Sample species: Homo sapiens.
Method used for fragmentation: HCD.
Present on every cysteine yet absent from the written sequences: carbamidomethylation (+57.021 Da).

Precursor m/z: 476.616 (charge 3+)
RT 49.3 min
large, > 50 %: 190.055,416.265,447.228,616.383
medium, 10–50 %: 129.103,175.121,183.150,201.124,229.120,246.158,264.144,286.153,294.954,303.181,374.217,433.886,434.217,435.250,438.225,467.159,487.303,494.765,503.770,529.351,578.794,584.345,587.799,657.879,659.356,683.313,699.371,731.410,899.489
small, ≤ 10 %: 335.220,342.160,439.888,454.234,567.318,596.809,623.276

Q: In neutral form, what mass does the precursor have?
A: With 1.00728 as the proton mass, (m/z − 1.00728) × 3 = 1426.826 Da.

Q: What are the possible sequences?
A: LDKLNIDSIIQR (confidence 99%)

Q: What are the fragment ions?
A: 175.121 [y1] | 303.181 [y2] | 416.265 [y3] | 529.351 [y4] | 616.383 [y5] | 731.410 [y6] | 657.879 [y11^2] | 229.120 [b2] | 584.345 [b5] | 899.489 [b8] | 286.153 [y2-17] | 567.318 [b5-17] | 201.124 [a2]

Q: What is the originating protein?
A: Serine/threonine-protein phosphatase PP1-gamma catalytic subunit (PPP1CC, P36873), residues 4 to 15.

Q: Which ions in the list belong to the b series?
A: b2, b5 and b8.

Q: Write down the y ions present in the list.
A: y1, y2, y3, y4, y5, y6 and y11.

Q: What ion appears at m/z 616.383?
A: At m/z 616.383: y5, corresponding to the last 5 residues (SIIQR), charge 1+.